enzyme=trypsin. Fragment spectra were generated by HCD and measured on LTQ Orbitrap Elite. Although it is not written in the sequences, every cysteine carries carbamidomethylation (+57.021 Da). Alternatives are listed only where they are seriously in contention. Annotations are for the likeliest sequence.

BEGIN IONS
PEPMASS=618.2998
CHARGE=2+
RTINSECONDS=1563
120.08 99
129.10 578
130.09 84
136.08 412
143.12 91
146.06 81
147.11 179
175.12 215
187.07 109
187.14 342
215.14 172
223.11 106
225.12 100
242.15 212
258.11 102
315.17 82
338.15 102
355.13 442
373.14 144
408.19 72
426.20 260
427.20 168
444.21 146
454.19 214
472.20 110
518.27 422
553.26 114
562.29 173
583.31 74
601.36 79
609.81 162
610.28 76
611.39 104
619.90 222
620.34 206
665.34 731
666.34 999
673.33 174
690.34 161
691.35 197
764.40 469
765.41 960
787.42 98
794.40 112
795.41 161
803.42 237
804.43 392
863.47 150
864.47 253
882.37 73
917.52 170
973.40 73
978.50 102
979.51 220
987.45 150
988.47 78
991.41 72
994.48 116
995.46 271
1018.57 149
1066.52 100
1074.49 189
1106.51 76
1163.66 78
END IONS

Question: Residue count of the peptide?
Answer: Residue count: 12.

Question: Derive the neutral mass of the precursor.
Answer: 1234.585 Da, calculated as (m/z − 1.00728) × 2.

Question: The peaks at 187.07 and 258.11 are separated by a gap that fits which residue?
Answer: The spacing of 71.04 matches alanine (A), whose residue mass is 71.04.

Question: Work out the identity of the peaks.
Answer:
ion	m/z
imm(F)	120.08
y_1	175.12
b_2	187.07
b_3	258.11
b_4-H2O	355.13
b_4	373.14
a_5	444.21
b_5-H2O	454.19
b_5	472.20
y_5	518.27
b_6-H2O	553.26
y_6	665.34
y_7	764.40
y_8	863.47
y_9	978.50

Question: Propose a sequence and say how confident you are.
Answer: Q[Deamidated]GADVVFGSAQR
Est. probability: 90%
Next best: none found

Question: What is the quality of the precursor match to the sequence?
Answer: Calculated m/z: 618.3044; error: -7.4 ppm.

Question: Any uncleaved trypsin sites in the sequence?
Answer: It has none.

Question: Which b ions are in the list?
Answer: b2, b3, b4 and b5.